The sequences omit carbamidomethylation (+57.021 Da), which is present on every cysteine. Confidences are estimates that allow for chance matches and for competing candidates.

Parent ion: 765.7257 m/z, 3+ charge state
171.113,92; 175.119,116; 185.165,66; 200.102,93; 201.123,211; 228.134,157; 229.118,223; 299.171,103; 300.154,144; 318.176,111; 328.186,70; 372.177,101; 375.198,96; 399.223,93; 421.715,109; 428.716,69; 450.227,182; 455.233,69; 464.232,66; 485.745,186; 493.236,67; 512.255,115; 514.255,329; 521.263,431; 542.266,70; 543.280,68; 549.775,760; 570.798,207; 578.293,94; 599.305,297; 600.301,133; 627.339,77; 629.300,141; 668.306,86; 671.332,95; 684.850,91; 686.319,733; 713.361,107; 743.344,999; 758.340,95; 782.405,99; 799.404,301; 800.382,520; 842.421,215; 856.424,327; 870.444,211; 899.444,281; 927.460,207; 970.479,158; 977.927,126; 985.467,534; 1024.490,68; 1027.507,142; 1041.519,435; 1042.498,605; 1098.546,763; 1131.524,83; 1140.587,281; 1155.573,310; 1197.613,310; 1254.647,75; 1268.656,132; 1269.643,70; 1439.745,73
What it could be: not identified
Measured neutral mass: 2294.155 Da

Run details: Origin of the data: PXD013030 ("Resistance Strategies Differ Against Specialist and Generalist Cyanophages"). Sample details: organism: Synechococcus; treatment: uninfected. Digest: trypsin. Acquisition details: instrument Q Exactive, fragmentation HCD.